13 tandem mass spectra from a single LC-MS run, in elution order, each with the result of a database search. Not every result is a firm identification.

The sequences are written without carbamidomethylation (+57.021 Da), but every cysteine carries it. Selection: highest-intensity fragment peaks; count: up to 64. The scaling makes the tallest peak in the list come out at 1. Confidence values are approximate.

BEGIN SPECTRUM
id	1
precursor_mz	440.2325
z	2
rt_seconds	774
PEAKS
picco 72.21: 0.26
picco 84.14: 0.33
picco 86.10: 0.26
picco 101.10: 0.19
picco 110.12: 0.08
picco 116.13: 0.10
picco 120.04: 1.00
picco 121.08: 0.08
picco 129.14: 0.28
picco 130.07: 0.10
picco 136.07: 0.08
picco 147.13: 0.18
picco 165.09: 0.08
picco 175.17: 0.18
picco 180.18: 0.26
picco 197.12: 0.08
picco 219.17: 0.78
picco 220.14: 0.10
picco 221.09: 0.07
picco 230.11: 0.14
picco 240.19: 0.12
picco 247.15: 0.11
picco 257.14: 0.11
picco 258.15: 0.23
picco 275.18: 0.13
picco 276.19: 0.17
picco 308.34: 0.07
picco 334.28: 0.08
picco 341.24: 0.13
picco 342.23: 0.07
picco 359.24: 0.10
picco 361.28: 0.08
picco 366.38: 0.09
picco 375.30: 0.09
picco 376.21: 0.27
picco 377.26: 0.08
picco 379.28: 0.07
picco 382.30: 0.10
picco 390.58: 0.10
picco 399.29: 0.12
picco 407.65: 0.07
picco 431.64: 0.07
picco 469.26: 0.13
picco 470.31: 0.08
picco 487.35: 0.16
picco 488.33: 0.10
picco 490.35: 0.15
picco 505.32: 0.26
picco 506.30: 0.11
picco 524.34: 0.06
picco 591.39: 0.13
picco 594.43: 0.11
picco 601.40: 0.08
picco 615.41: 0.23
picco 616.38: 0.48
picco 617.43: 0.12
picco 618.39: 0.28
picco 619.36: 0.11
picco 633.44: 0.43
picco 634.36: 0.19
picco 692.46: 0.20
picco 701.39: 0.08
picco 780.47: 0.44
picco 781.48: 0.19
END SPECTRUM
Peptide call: VFQETQK
Confidence: 0.95
Chemical formula: C39H62N10O13; Neutral mass: 878.450 Da
Assignments: 120.04 = Imm-F, 129.14 = y1-H2O, 147.13 = y1, 219.17 = a2, 247.15 = b2, 258.15 = y2-NH3, 275.18 = y2, 308.34 = y5-H2O++, 359.24 = y3-NH3, 375.30 = b3, 376.21 = y3, 377.26 = y3 M+1, 487.35 = b4-NH3 or y4-H2O, 505.32 = y4, 506.30 = y4 M+1, 616.38 = y5-NH3, 617.43 = y5-NH3 M+1, 633.44 = y5, 634.36 = y5 M+1, 780.47 = y6, 781.48 = y6 M+1

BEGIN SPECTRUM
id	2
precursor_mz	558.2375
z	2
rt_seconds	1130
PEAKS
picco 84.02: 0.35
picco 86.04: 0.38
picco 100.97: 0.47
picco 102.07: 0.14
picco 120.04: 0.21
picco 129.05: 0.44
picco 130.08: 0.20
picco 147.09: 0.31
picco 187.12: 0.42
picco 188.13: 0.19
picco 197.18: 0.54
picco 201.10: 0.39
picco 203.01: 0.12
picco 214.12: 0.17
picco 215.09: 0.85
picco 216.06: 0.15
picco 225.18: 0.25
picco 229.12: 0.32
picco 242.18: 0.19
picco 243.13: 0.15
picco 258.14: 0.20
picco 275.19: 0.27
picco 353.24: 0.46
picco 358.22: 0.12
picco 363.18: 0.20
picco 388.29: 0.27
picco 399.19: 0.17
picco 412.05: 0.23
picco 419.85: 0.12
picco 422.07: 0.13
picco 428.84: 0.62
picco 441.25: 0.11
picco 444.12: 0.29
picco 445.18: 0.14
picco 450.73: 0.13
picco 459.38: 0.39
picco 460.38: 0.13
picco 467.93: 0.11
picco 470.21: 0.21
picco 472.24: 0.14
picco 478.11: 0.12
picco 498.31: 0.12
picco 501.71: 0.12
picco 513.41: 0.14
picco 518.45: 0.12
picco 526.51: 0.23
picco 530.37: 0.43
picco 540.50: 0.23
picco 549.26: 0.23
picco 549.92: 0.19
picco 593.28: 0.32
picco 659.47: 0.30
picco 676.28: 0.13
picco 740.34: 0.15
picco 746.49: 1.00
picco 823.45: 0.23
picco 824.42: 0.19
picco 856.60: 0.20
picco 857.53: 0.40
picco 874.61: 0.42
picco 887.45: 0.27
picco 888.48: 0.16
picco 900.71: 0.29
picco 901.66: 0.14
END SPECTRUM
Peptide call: VEFM(+15.99)DDTSR
Confidence: 0.80
Neutral mass: 1114.460 Da
Assignments: 120.04 = Imm-F, 201.10 = a2, 229.12 = b2, 358.22 = b3-H2O, 363.18 = y3, 478.11 = y4, 549.26 = parent-H2O++, 593.28 = y5, 740.34 = y6, 887.45 = y7, 888.48 = y7 M+1

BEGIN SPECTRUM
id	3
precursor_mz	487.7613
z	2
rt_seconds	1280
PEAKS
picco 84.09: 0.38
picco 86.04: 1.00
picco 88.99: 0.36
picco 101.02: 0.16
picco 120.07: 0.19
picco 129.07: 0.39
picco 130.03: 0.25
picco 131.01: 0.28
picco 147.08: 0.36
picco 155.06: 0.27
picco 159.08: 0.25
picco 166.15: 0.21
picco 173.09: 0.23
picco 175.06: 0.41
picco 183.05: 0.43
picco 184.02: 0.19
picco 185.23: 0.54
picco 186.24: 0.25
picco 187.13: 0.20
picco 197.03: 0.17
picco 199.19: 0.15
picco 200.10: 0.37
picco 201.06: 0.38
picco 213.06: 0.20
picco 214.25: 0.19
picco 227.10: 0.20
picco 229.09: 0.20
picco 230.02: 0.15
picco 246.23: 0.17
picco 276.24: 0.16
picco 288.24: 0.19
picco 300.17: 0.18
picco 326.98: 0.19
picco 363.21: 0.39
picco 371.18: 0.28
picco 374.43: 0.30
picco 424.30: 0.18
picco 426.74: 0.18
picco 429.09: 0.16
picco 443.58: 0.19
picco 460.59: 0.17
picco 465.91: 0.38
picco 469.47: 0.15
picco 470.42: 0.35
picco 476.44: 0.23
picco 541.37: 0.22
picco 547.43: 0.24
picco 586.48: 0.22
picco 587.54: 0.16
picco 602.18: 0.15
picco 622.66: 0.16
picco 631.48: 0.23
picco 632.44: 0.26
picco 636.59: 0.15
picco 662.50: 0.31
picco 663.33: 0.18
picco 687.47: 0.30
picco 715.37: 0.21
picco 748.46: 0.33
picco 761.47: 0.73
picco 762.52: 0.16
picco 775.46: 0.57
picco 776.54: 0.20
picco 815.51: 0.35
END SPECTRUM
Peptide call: AQLDAISEK
Confidence: 0.99
Chemical formula: C41H71N11O16; Neutral mass: 973.508 Da
Assignments: 86.04 = Imm-L/I, 129.07 = y1-H2O, 147.08 = y1, 183.05 = b2-NH3, 200.10 = b2, 276.24 = y2, 363.21 = y3, 476.44 = y4, 547.43 = y5, 662.50 = y6, 775.46 = y7, 776.54 = y7 M+1

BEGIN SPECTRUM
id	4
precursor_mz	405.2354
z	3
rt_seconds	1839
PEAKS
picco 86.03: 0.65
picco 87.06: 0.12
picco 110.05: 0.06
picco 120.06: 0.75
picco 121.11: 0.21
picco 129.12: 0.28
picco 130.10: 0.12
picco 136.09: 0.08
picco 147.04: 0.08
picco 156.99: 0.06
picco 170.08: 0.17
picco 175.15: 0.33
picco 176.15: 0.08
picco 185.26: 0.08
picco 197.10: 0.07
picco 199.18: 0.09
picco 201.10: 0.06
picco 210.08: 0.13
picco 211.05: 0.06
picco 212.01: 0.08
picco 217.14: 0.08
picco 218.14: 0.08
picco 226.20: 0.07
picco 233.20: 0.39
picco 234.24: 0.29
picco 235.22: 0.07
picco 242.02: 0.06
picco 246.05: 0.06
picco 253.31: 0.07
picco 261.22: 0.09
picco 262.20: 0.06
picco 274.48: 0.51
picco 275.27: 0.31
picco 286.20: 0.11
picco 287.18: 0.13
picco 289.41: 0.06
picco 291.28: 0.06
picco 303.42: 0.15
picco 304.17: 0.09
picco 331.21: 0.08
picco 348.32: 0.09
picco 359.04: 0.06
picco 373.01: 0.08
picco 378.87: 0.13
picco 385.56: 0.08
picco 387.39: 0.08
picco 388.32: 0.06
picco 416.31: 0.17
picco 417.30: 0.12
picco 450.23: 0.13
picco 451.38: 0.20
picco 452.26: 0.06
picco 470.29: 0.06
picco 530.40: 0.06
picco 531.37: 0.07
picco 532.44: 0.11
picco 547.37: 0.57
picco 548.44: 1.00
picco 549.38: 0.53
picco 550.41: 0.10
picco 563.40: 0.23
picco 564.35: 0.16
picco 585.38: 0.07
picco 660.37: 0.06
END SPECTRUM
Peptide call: not identified
Neutral mass: 1212.684 Da

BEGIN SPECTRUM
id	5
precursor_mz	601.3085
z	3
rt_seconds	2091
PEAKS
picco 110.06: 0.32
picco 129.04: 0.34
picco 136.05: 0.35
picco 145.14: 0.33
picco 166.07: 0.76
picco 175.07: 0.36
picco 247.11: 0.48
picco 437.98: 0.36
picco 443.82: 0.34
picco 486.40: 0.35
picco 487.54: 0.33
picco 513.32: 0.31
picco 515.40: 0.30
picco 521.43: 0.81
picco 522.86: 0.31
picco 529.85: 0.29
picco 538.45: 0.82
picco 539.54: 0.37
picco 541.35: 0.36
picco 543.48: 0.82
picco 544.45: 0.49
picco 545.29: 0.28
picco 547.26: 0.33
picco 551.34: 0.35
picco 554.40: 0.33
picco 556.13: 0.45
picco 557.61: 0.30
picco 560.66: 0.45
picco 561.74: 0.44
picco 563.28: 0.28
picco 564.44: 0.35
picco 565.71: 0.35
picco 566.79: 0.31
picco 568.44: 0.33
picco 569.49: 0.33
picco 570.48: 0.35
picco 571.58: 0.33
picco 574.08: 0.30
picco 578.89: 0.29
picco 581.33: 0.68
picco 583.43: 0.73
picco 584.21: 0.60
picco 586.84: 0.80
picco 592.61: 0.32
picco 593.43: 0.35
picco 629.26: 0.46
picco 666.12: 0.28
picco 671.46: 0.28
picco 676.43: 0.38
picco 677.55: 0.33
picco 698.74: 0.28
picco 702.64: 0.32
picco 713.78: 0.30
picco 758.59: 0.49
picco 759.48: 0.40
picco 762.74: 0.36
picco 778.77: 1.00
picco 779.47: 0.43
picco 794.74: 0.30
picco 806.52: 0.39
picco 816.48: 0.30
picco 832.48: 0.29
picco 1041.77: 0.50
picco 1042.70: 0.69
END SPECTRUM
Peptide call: VM(+15.99)LGETNPADSKPGTIR
Confidence: 0.80
Neutral mass: 1800.904 Da
Assignments: 175.07 = y1, 247.11 = b2, 521.43 = y10++, 522.86 = b10++, 543.48 = y5, 557.61 = b11-H2O++, 629.26 = y12++, 671.46 = y6, 698.74 = b14-H2O++, 713.78 = y14-NH3++, 758.59 = y7, 778.77 = y15++, 1041.77 = y10

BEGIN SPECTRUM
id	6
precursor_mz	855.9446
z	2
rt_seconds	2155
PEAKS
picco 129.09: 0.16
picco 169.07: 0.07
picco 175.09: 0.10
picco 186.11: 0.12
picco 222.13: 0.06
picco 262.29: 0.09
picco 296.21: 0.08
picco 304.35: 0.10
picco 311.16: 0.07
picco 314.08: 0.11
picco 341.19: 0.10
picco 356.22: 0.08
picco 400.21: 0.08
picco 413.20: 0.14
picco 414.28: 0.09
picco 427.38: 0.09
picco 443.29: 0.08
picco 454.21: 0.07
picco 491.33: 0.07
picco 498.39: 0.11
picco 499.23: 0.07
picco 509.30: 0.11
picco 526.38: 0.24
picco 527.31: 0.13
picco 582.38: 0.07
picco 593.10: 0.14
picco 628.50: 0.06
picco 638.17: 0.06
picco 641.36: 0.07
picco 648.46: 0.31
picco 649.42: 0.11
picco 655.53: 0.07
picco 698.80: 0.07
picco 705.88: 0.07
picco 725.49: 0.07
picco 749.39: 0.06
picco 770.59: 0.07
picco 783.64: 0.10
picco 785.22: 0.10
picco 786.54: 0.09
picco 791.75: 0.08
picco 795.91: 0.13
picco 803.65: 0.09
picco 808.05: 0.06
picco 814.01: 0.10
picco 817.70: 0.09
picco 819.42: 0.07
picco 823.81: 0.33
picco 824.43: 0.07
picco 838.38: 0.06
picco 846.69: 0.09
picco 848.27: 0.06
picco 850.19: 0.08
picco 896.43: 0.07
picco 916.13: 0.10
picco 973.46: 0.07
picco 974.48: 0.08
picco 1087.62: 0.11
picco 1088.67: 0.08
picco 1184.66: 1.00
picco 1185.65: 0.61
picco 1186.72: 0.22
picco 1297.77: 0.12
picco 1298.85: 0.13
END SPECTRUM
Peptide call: GKQVLPGGPLDGTGEER selected as M+1
Confidence: 0.90
Chemical formula: C72H120N22O26; Neutral mass: 1709.875 Da (M+1 peak)
Assignments: 169.07 = b2-NH3, 175.09 = y1, 186.11 = b2, 296.21 = b3-H2O, 304.35 = y2, 314.08 = b3, 413.20 = b4, 498.39 = a5, 509.30 = b5-NH3, 526.38 = b5, 593.10 = y12++, 648.46 = y6, 649.42 = y6 M+1, 846.69 = parent-H2O++, 973.46 = y9, 1087.62 = y11, 1088.67 = y11 M+1, 1184.66 = y12, 1185.65 = y12 M+1, 1297.77 = y13, 1298.85 = y13 M+1

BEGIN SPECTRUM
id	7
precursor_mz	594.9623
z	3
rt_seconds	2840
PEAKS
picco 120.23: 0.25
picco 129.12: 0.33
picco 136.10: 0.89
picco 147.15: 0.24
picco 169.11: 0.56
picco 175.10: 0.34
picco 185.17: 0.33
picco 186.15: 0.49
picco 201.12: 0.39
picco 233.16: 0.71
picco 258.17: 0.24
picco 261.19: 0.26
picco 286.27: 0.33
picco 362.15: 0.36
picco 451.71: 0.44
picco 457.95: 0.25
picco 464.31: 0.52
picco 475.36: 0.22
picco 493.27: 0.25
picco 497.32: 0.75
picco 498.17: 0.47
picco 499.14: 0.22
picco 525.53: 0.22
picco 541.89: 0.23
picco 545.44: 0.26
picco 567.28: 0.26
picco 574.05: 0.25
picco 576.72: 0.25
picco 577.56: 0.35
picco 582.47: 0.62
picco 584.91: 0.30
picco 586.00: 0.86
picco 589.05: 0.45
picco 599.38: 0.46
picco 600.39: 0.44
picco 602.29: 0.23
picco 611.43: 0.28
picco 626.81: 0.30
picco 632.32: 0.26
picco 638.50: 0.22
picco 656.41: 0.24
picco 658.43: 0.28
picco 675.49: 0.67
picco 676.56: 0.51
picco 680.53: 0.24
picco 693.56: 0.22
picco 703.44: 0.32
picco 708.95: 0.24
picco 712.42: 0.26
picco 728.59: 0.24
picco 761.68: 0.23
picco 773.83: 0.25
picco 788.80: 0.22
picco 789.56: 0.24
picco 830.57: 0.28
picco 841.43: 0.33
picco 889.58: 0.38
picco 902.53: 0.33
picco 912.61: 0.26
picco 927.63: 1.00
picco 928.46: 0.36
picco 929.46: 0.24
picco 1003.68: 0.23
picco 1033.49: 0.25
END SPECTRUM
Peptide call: M(+15.99)ITEDSYPGYIPKPR
Confidence: 0.95
Chemical formula: C80H123N19O25S; Neutral mass: 1781.865 Da
Assignments: 136.10 = Imm-Y, 175.10 = y1, 233.16 = a2, 261.19 = b2, 362.15 = b3, 464.31 = y8++, 497.32 = y4, 589.05 = parent-H2O+++, 761.68 = y13++, 830.57 = y7, 927.63 = y8, 928.46 = y8 M+1

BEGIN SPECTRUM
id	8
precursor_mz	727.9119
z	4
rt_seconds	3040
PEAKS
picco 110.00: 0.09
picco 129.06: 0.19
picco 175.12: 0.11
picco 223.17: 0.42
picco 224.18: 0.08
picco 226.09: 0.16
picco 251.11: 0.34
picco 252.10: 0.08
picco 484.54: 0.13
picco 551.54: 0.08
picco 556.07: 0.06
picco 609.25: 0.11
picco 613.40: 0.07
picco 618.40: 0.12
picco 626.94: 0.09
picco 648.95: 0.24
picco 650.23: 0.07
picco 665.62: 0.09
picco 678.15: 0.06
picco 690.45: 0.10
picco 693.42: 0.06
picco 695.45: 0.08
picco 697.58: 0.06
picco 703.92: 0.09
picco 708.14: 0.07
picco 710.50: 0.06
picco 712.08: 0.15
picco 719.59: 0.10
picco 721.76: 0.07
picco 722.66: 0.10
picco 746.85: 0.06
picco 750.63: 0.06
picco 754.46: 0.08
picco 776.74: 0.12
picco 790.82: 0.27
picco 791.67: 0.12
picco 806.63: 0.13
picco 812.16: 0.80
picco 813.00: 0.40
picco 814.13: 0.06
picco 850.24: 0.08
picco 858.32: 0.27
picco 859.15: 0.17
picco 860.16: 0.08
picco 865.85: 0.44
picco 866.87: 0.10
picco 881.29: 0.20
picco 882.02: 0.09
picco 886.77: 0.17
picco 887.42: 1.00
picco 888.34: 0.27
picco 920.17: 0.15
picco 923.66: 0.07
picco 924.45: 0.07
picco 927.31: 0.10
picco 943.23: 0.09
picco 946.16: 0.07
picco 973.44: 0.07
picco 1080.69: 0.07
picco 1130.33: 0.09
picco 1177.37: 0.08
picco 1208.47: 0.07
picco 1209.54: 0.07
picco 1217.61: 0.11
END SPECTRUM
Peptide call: RPPPALALAGLCLLALPAAAASYFGLTGR
Confidence: 0.70
Neutral mass: 2907.618 Da
Assignments: 129.06 = a1, 175.12 = y1, 226.09 = a2, 609.25 = b12++, 650.23 = y6, 722.66 = b14++, 887.42 = b9, 888.34 = b9 M+1, 1130.33 = b23++ or y23-H2O++, 1217.61 = b12

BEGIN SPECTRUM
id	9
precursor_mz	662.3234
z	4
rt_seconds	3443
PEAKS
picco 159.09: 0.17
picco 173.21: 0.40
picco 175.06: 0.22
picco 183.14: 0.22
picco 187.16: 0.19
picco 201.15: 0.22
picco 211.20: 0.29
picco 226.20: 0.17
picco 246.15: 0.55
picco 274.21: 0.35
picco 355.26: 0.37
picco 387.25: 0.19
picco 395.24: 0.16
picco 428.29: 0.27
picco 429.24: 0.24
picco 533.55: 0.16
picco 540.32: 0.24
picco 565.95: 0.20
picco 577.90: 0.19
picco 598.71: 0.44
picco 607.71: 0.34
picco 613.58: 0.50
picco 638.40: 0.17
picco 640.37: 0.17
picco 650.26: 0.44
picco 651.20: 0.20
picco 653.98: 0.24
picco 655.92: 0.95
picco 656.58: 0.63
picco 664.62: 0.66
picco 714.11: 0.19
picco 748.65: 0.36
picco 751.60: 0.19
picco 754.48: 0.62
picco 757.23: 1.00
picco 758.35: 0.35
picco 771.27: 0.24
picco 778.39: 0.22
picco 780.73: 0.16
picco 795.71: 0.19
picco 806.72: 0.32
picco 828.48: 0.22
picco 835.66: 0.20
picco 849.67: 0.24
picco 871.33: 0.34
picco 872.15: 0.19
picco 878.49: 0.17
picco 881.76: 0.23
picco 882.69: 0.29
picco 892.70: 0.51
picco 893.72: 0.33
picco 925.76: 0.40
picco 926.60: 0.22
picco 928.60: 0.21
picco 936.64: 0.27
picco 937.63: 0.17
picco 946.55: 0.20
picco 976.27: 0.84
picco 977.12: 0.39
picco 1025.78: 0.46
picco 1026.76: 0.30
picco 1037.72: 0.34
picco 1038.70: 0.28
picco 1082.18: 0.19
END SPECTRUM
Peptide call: CILPLVTSGDEEEEKDYKGPNPR
Confidence: 0.98
Chemical formula: C113H180N30O41S; Neutral mass: 2645.264 Da
Assignments: 175.06 = y1, 246.15 = a2, 274.21 = b2, 387.25 = b3, 540.32 = y5, 754.48 = b20+++ or y20+++, 881.76 = y15++, 925.76 = y16++, 946.55 = y8, 976.27 = y17++, 1025.78 = y18++, 1082.18 = y19++

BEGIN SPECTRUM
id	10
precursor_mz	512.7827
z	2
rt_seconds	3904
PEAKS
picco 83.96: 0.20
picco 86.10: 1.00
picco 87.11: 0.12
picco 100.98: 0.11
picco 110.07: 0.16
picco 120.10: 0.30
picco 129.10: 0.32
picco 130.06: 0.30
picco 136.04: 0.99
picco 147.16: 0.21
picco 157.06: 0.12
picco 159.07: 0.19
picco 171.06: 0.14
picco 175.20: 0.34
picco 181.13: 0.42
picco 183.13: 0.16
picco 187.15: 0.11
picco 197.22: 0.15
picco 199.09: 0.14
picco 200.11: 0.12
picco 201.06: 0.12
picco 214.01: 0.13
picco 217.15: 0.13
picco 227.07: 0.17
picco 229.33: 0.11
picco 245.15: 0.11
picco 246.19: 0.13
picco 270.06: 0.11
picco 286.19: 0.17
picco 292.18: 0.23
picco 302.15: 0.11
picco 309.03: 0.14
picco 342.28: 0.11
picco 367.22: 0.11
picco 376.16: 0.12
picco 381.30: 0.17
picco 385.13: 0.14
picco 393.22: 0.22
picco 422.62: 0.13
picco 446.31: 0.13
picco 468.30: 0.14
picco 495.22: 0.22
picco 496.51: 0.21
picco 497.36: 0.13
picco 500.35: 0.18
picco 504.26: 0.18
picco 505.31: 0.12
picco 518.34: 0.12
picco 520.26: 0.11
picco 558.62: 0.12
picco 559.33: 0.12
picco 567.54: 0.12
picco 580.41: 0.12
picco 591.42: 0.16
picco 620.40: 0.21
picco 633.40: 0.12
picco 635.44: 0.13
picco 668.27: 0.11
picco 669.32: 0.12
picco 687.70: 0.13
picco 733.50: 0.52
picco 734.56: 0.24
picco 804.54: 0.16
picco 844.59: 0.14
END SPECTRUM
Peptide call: YQLNLFAR
Confidence: 0.70
Neutral mass: 1023.551 Da
Assignments: 86.10 = Imm-L/I, 120.10 = Imm-F, 175.20 = y1, 246.19 = y2, 292.18 = b2, 367.22 = y6++, 393.22 = y3, 620.40 = y5, 733.50 = y6, 734.56 = y6 M+1

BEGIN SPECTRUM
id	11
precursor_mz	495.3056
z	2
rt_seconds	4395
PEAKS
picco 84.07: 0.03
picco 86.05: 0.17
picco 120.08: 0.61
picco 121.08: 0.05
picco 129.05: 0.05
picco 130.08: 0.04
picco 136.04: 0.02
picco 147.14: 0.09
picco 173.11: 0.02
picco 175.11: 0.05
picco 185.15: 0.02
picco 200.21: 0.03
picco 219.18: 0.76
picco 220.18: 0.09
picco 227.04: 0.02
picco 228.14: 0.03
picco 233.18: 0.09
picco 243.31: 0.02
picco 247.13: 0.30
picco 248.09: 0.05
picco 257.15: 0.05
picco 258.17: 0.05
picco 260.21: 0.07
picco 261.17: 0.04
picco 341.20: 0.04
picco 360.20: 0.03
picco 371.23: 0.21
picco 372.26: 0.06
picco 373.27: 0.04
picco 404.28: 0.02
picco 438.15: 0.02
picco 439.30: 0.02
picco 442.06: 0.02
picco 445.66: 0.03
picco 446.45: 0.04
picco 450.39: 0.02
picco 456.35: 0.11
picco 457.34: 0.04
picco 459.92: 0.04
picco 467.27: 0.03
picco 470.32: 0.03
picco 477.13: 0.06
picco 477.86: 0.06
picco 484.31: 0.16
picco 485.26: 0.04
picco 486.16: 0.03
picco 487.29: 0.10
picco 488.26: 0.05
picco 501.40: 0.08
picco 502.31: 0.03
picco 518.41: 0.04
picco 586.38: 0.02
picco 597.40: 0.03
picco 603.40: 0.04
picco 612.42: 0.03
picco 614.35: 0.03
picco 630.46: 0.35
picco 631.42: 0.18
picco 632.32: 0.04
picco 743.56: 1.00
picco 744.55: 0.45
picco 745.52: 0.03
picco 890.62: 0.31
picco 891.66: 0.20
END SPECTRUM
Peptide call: VM(+15.99)EIKLIK
Confidence: 0.90
Chemical formula: C45H84N10O12S; Neutral mass: 988.597 Da
Assignments: 86.05 = Imm-L/I, 147.14 = y1, 219.18 = a2, 247.13 = b2, 260.21 = y2, 373.27 = y3, 484.31 = y4-NH3, 485.26 = y4-NH3 M+1, 487.29 = parent-NH3++, 501.40 = y4, 502.31 = y4 M+1, 743.56 = y6, 744.55 = y6 M+1, 890.62 = y7, 891.66 = y7 M+1

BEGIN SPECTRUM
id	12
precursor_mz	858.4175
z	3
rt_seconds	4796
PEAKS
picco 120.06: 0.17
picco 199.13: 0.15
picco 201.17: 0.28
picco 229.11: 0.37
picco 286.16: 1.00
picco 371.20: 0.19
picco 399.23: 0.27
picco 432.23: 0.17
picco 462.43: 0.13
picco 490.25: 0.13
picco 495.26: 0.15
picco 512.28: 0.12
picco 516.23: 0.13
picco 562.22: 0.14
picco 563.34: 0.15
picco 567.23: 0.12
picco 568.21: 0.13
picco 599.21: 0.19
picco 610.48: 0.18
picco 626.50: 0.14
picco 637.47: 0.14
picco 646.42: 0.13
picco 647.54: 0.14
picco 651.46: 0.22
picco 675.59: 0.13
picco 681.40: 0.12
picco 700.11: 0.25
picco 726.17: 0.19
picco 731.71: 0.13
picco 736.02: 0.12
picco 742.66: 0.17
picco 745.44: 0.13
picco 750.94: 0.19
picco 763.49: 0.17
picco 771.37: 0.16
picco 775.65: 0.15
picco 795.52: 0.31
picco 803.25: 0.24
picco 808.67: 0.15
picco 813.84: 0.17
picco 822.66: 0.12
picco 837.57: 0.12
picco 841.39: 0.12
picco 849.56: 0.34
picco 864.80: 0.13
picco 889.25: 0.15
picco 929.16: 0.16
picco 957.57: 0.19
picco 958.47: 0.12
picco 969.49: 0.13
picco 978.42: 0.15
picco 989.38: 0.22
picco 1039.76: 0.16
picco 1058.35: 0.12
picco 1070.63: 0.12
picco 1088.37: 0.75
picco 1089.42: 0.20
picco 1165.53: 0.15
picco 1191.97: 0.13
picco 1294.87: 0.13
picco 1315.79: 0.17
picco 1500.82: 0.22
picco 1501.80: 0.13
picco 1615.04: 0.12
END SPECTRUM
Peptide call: DLGLPTEAYISVEEVHDDGTPTSK
Confidence: 0.85
Chemical formula: C111H173N27O43; Neutral mass: 2572.231 Da
Assignments: 201.17 = a2, 229.11 = b2, 286.16 = b3, 371.20 = a4, 399.23 = b4, 432.23 = y4, 516.23 = y5-NH3, 750.94 = y14++, 763.49 = y21+++, 889.25 = y16++, 957.57 = y9, 958.47 = y9 M+1, 989.38 = y18++, 1039.76 = y19++, 1088.37 = y20++, 1500.82 = y14, 1501.80 = y14 M+1

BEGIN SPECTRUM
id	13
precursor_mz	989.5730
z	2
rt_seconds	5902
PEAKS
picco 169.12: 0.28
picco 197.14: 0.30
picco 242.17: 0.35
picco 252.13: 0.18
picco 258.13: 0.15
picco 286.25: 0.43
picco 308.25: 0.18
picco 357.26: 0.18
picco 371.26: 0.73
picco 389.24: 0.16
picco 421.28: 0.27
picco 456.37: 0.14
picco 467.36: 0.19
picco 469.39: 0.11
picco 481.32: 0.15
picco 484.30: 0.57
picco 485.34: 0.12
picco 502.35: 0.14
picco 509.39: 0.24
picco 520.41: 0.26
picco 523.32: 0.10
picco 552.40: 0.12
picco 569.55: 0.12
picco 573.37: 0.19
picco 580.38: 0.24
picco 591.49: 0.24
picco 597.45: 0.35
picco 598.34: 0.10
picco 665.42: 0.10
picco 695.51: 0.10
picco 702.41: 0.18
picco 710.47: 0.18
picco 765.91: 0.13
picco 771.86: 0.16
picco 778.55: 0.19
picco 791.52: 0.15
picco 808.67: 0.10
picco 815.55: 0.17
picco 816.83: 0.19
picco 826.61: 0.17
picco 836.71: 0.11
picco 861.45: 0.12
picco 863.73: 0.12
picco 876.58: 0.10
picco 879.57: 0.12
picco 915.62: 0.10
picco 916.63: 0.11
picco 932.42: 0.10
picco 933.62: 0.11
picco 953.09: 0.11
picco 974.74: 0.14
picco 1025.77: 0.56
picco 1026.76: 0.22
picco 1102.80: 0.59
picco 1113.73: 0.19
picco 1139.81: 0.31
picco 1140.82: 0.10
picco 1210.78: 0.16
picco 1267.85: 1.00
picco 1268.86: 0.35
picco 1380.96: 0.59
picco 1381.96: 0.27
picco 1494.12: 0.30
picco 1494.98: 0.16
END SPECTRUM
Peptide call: IQEIILGANPLLEAIGNAK selected as M+1
Confidence: 0.90
Chemical formula: C89H153N23O27; Neutral mass: 1977.131 Da (M+1 peak)
Assignments: 242.17 = b2, 371.26 = b3, 389.24 = y4, 456.37 = a4, 467.36 = b4-NH3, 484.30 = b4, 485.34 = b4 M+1, 502.35 = y5, 569.55 = a5, 573.37 = y6, 580.38 = b5-NH3, 597.45 = b5, 598.34 = b5 M+1, 702.41 = y7, 710.47 = b6, 815.55 = y8, 1025.77 = y10, 1026.76 = y10 M+1, 1139.81 = y11, 1140.82 = y11 M+1, 1210.78 = y12, 1267.85 = y13, 1268.86 = y13 M+1, 1380.96 = y14, 1381.96 = y14 M+1, 1494.12 = y15, 1494.98 = y15 M+1

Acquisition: Protease used: trypsin. The data come from Orbitrap Eclipse. The fragment scans are low resolution (about ±0.5 m/z).